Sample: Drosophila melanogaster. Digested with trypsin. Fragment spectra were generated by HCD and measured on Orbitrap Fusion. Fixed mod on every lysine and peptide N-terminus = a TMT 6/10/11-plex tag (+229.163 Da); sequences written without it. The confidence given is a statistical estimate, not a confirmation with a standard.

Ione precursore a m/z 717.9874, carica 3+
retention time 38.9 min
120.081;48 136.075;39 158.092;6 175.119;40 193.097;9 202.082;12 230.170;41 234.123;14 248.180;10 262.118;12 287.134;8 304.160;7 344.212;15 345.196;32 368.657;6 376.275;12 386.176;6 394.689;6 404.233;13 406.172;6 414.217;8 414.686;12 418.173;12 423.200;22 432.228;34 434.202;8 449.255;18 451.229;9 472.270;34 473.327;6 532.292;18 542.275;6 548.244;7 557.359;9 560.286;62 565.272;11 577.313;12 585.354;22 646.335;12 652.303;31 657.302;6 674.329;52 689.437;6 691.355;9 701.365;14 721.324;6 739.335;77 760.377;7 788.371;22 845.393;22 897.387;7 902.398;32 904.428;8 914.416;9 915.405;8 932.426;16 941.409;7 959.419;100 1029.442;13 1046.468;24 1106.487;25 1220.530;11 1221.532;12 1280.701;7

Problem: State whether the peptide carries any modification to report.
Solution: None.

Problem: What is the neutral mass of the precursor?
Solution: 2150.940 Da, i.e. (m/z − 1.00728) × 3.

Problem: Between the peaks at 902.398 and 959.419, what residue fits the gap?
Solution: The observed gap, 57.021, agrees with the residue mass of glycine (G), 57.021.

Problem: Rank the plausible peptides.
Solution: DSQNNGSNFGYSSNFER 99%

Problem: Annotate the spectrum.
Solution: 120.081 imm. F, 136.075 imm. Y, 158.092 y1-NH3, 175.119 y1, 202.082 internal SN, 230.170 whole tag, 234.123 internal NF-CO, 262.118 internal NF, 287.134 y2-NH3, 304.160 y2, 345.196 b1, 404.233 a2, 406.172 internal GSNF, 414.217 b2-H2O, 432.228 b2, 434.202 y3-NH3, 451.229 y3, 532.292 a3, 542.275 b3-H2O, 548.244 y4-NH3, 560.286 b3, 565.272 y4, 646.335 a4, 652.303 y5, 657.302 b4-NH3, 674.329 b4, 721.324 y6-H2O, 739.335 y6, 760.377 a5, 788.371 b5, 845.393 b6, 902.398 y7, 904.428 a7, 914.416 b7-H2O, 915.405 b7-NH3, 932.426 b7, 941.409 y8-H2O, 959.419 y8, 1029.442 b8-NH3, 1046.468 b8, 1106.487 y9, 1220.530 y10, 1221.532 y10 13C

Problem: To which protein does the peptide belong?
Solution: Eukaryotic initiation factor 4B (eIF4B, Q7PLL3), residues 188 to 204.

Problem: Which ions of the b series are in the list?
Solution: b1, b2, b3, b4, b5, b6, b7 and b8.

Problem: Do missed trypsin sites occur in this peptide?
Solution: None present.

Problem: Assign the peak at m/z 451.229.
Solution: The signal at m/z 451.229 is annotated y3: the last 3 residues (FER), charge 1+.